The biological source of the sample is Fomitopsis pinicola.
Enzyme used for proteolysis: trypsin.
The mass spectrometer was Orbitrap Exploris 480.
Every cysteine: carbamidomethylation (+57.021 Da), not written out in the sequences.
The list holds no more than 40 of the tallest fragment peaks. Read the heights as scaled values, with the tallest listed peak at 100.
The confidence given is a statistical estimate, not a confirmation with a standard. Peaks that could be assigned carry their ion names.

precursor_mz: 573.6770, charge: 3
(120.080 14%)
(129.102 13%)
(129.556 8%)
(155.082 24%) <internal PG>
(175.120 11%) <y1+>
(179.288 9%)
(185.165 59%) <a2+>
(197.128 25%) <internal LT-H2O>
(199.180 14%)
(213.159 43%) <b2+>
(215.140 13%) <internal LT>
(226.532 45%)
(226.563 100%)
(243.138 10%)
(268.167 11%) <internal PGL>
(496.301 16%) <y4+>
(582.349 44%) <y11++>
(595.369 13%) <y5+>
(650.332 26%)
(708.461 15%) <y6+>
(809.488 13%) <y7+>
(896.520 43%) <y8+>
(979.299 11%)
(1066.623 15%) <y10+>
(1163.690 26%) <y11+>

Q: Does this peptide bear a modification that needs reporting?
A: Modifications to report: none.

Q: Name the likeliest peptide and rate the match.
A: IVLTEPGLSTIVHAIR (secure)